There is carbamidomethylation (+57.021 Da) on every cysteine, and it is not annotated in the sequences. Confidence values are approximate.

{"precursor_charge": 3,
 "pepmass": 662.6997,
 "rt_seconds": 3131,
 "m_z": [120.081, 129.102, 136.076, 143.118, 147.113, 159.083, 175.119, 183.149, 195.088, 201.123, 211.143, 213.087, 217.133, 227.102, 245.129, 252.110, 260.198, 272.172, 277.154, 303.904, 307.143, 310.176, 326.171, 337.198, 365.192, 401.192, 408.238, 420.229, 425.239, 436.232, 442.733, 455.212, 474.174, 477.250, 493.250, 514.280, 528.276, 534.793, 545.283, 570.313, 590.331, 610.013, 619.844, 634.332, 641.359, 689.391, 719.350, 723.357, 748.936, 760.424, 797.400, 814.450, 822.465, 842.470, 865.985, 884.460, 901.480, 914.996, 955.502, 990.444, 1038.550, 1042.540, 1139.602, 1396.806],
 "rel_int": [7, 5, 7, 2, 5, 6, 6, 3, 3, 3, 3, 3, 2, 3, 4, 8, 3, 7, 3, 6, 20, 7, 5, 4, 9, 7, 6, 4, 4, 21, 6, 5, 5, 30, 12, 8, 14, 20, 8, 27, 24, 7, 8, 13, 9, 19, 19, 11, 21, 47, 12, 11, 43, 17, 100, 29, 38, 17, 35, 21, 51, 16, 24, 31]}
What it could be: {"ASPSFGRPLEALAVLGICK": "near certain"}
PTMs: only the fixed ones | Elemental formula: C89H148N24O25S | Monoisotopic mass: 1985.0768 Da | Matched intensity: 38% | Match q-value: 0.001 | Source protein: SAC domain-containing protein (PPAR00522_LOCUS1288, A0A7S0URE1) | Location: 44-62 | Measured neutral mass: 1985.077 Da
Peak annotations:
m/z 865.99: y16++
m/z 760.42: y7+
m/z 822.47: y15++
m/z 477.25: y4+
m/z 590.33: y5+
m/z 748.94: y14++
m/z 307.14: y2+
m/z 689.39: y6+
m/z 1042.54: b10+
m/z 545.28: internal PSFGR
m/z 120.08: imm(F)
m/z 610.01: y17+++
m/z 129.10: y1-H2O+
m/z 147.11: y1+
m/z 420.23: y3+

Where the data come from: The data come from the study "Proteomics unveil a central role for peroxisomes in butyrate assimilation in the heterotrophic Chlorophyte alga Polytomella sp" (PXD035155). The material is from Polytomella sp. SAG 198.80. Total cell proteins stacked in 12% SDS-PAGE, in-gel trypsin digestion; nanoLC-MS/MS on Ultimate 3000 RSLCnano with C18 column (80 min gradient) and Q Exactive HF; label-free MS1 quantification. The sample: strain: SAG 198.80; material: cells; medium: HBP medium with butyrate (1 gC/L); time: exponential growth phase. Proteolysis: trypsin. Spectrometer: Q Exactive HF.